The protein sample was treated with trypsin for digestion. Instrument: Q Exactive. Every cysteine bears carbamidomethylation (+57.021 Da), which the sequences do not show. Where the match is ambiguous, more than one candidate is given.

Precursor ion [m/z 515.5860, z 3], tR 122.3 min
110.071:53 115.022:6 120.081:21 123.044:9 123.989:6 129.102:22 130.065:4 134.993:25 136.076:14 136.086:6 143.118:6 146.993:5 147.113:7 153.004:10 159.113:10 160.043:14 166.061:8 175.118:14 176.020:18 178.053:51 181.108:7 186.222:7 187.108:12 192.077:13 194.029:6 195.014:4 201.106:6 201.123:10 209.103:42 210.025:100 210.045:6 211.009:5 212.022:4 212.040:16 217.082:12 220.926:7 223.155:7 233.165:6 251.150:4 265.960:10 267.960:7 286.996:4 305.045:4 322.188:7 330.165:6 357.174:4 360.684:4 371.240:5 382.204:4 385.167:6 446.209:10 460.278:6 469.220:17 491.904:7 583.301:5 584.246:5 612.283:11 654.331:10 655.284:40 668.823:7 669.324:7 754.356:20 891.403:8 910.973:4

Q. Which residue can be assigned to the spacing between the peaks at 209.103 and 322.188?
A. For a gap of 113.085, the match is leucine or isoleucine (L/I), with residue mass 113.084.

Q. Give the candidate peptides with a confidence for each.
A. AHIFGQHVADYMR - 99%

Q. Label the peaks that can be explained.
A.
175.12	y1
469.22	y3
584.25	y4
655.28	y5
754.36	y6
891.40	y7
446.21	y7^2+
612.28	y10^2+
668.82	y11^2+
491.90	y12^3+
209.10	b2
322.19	b3
654.33	b6
181.11	a2
110.07	Imm-H
120.08	Imm-F
136.08	Imm-Y
669.32	y11^2+ M+1